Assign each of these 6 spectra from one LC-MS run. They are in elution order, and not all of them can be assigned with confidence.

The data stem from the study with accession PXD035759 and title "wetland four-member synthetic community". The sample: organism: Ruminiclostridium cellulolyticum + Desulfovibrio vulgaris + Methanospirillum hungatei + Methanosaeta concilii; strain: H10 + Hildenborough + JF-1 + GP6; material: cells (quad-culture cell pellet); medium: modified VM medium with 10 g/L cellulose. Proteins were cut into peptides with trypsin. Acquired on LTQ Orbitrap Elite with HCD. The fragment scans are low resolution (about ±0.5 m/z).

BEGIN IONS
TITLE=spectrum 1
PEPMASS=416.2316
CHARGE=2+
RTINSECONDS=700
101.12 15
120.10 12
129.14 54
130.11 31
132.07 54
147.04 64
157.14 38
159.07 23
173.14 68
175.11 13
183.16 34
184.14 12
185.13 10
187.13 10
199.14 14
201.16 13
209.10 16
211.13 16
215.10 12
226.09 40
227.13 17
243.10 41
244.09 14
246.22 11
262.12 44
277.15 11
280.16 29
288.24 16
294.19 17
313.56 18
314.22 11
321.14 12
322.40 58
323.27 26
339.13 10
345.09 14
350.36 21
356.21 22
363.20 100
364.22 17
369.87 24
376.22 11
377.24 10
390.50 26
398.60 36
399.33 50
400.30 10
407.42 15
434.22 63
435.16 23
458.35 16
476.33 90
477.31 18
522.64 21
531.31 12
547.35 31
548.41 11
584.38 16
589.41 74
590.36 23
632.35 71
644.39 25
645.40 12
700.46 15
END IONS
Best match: NQLITDK (probable, 95%)
Calculated monoisotopic mass: 830.4498 Da
Assignments:
147.04,y1
262.12,y2
363.20,y3
476.33,y4
589.41,y5
243.10,b2
356.21,b3
129.14,y1-18
226.09,b2-17
339.13,b3-17
215.10,a2
407.42,precursor-18^2
364.22,y3 13C
477.31,y4 13C
590.36,y5 13C

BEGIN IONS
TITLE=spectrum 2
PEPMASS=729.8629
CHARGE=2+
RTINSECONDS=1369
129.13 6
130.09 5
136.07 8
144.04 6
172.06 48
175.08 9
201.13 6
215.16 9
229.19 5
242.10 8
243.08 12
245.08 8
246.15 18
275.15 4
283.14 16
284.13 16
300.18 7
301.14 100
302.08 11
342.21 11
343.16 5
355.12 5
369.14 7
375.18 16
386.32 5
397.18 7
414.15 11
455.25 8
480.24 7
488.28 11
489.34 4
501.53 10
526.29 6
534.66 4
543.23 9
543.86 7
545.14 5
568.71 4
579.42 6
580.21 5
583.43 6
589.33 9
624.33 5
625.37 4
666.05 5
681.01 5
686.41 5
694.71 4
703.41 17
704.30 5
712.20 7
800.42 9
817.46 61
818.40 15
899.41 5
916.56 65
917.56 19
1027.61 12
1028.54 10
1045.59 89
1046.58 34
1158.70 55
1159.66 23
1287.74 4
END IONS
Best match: unknown

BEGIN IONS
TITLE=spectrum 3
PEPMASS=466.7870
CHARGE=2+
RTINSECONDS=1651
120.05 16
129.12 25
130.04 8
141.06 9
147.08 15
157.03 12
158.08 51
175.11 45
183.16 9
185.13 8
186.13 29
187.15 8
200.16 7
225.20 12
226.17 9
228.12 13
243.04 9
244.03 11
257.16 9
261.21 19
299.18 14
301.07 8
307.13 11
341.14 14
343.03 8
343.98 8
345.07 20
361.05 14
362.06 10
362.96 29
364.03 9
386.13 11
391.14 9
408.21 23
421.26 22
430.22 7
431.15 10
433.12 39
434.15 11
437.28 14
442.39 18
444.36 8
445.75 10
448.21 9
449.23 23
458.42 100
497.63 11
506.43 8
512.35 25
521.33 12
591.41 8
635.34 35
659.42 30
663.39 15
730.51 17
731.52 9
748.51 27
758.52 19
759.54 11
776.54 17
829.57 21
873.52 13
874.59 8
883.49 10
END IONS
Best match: RIIEFVR (likely, 80%)
Assignments:
175.11,y1
421.26,y3
663.39,y5
776.54,y6
512.35,b4
659.42,b5
758.52,b6
158.08,y1-17
129.12,a1
120.05,imm(F)
759.54,b6 13C

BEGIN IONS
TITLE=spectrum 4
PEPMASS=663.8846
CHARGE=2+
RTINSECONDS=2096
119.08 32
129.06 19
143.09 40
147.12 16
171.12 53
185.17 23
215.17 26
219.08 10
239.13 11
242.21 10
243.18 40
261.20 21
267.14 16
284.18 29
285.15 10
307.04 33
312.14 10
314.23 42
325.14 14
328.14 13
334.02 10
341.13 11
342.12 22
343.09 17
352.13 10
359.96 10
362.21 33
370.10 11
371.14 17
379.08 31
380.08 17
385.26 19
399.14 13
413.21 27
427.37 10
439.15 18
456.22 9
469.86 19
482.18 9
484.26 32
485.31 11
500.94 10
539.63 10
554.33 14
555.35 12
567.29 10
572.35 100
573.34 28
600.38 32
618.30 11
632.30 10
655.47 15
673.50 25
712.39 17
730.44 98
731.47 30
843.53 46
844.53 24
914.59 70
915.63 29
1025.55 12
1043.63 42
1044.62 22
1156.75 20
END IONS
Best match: no peptide assigned

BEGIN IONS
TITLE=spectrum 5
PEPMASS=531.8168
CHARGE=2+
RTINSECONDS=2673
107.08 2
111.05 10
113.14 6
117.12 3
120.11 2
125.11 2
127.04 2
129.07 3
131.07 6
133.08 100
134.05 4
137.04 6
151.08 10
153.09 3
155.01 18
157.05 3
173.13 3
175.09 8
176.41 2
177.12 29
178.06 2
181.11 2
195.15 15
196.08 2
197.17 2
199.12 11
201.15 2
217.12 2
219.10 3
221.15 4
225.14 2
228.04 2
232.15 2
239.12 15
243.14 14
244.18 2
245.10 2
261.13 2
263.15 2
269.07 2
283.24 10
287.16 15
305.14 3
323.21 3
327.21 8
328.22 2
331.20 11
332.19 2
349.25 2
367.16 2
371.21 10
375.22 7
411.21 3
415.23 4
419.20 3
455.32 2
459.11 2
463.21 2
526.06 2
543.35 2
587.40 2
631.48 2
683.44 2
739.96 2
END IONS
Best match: no reliable match

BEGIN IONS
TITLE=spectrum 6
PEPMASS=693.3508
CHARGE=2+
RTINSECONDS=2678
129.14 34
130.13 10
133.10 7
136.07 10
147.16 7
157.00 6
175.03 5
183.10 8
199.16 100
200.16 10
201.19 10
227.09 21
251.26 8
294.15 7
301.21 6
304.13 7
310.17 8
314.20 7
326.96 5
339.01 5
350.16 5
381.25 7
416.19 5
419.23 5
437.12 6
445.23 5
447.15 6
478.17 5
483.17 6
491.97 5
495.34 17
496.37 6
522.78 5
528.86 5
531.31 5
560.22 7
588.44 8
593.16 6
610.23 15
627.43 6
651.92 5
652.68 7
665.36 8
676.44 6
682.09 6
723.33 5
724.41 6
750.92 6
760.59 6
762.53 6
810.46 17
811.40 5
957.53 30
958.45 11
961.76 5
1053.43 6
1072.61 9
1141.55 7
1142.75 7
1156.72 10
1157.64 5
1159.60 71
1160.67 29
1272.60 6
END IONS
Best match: none found